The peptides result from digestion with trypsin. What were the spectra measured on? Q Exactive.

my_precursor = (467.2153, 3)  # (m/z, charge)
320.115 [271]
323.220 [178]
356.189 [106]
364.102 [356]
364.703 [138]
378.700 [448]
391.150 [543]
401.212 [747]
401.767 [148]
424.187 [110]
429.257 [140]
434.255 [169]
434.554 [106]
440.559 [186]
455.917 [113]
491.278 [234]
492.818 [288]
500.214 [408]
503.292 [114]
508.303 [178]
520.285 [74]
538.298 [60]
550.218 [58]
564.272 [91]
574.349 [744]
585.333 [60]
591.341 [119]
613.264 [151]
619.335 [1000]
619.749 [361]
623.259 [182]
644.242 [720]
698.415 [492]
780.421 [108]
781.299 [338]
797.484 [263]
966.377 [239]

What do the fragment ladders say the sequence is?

With m/z 467.2153 and charge 3+, the precursor has a neutral mass of 1398.624 Da.

Start at 19.018 (water plus a proton) and follow the y series from the C-terminus:
y? 401.212: +382.194 = an unresolved gap
y? 644.242: +243.030 = Y(+79.97)
y? 781.299: +137.057 = H
y? 966.377: +185.078 = maybe A + N, or G + Q; order not shown
Remainder from the last y ion to MH+: 433.25 = E with the terminal +304.21

b series, read from the N-terminus, starting from a proton (1.007):
b1 434.255: +433.248 = E with the terminal +304.21
b2 491.278: +57.023 = G
b3 619.335: +128.057 = Q

Together the steps give (tmtpro)-EGQHY(ph)<382.194>, with each open stretch written as its mass.

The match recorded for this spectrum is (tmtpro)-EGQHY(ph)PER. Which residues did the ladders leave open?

PER weighs 382.196, for the gap of 382.194.
Whole peptide: calculated 1398.625 Da, measured 1398.624.

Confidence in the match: secure, 99%
Peak annotations:
378.700	b4^2+
391.150	y5^2+
401.212	y3
434.255	b1
434.554	precursor-H3PO4^3+
491.278	b2
500.214	b5^2+
591.341	a3
613.264	b7^2+
619.335	b3
644.242	y4
781.299	y5
966.377	y7